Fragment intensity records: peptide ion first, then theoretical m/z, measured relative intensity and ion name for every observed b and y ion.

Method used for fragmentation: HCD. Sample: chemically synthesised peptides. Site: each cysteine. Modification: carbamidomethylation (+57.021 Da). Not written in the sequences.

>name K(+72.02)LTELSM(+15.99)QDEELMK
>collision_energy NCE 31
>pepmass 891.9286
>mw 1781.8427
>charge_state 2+
|Ion m/z|intensity|label|
|---:|---:|---:|
|147.113|0.378|y1|
|278.153|0.447|y2|
|314.207|1.000|b2|
|391.237|0.240|y3|
|415.255|0.968|b3|
|520.280|0.086|y4|
|544.298|0.291|b4|
|632.292|0.017|b10++|
|649.323|0.161|y5|
|696.814|0.021|b11++|
|744.414|0.046|b6|
|764.349|0.417|y6|
|1019.508|0.035|b8|
|1039.443|0.326|y8|
|1126.475|0.467|y9|
|1239.560|0.303|y10|
|1368.602|0.507|y11|
|1469.650|0.475|y12|
|1582.734|0.030|y13|

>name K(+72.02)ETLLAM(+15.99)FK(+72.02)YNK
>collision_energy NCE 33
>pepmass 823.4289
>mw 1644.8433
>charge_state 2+
|Ion m/z|intensity|label|
|---:|---:|---:|
|147.113|0.287|y1|
|261.156|0.139|y2|
|330.166|1.000|b2|
|424.219|0.156|y3|
|431.214|0.362|b3|
|544.298|0.055|b4|
|624.335|0.099|y4|
|657.382|0.127|b5|
|771.404|0.145|y5|
|918.439|0.060|y6|
|989.476|0.230|y7|
|1102.560|0.191|y8|
|1222.639|0.263|b9|
|1316.692|0.139|y10|

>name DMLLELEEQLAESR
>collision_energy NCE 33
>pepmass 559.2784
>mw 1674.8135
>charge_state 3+
|Ion m/z|intensity|label|
|---:|---:|---:|
|175.119|0.254|y1|
|247.075|0.704|b2|
|262.151|0.442|y2|
|360.159|0.407|b3|
|391.194|0.341|y3|
|462.231|1.000|y4|
|473.243|0.119|b4|
|575.315|0.595|y5|
|602.285|0.138|b5|
|602.296|0.138|y10++|
|703.373|0.283|y6|
|715.370|0.097|b6|
|715.380|0.097|y12++|
|832.416|0.283|y7|
|961.458|0.233|y8|
|1074.543|0.217|y9|
|1203.585|0.092|y10|

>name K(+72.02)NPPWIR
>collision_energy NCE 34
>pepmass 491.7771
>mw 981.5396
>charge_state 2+
|Ion m/z|intensity|label|
|---:|---:|---:|
|175.119|0.110|y1|
|286.171|0.094|y4++|
|288.203|0.036|y2|
|315.166|0.189|b2|
|334.698|0.276|y5++|
|474.282|0.038|y3|
|571.335|0.280|y4|
|668.388|1.000|y5|
|782.431|0.129|y6|

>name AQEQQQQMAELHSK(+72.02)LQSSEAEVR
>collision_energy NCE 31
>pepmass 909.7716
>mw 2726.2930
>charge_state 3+
|Ion m/z|intensity|label|
|---:|---:|---:|
|175.119|0.261|y1|
|200.103|1.000|b2|
|274.187|0.287|y2|
|302.158|0.007|y5++|
|329.146|0.260|b3|
|403.230|0.083|y3|
|457.204|0.123|b4|
|474.267|0.174|y4|
|585.263|0.192|b5|
|603.310|0.071|y5|
|609.820|0.010|y10++|
|690.342|0.104|y6|
|711.825|0.007|b12++|
|713.321|0.063|b6|
|721.865|0.157|y12++|
|777.374|0.230|y7|
|841.380|0.022|b7|
|842.929|0.054|y14++|
|855.399|0.002|b14++|
|878.447|0.270|y15++|
|905.432|0.378|y8|
|943.967|0.352|y16++|
|972.420|0.011|b8|
|975.971|0.002|b16++|
|1007.997|0.107|y17++|
|1018.516|0.186|y9|
|1063.003|0.154|b18++|
|1072.026|0.171|y18++|
|1127.524|0.277|b19++|
|1136.055|0.164|y19++|
|1163.042|0.003|b20++|
|1200.085|0.052|y20++|
|1218.632|0.089|y10|
|1227.564|0.002|b21++|
|1264.606|0.287|y21++|
|1305.664|0.351|y11|
|1328.635|0.003|y22++|
|1442.723|0.221|y12|
|1509.675|0.007|b13|
|1555.807|0.020|y13|
|1684.850|0.055|y14|
|1755.887|0.065|y15|